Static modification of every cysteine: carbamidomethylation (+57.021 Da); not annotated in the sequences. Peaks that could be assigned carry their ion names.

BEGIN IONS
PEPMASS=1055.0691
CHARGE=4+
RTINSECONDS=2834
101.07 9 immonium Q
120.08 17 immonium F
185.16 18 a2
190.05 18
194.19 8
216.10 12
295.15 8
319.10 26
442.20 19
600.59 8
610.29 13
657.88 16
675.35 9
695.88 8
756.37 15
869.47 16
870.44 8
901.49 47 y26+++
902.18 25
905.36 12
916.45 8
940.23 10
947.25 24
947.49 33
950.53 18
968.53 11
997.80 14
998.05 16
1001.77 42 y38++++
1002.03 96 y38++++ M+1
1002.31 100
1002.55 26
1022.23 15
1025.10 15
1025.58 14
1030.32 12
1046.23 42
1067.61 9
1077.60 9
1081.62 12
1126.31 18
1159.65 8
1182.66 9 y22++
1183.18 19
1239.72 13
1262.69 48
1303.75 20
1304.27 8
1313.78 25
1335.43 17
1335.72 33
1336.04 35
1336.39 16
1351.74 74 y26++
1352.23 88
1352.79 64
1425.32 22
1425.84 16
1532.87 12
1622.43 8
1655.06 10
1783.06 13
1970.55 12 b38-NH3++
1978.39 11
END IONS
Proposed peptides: {"VIPSQESVQLASQFPGAITLTHSGGHFIPAAAPQRQAYLK as its M+1 isotope": "tentative, 50%"}
Neutral mass: 4216.247 Da (M+1 peak)

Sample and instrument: Biological source: Homo sapiens. Protein extracts digested with trypsin, each sample separated into about 24 fractions, analysed by nanoLC-MS/MS on LTQ Orbitrap Velos or LTQ Orbitrap Elite. Protease: trypsin. Acquired with HCD fragmentation.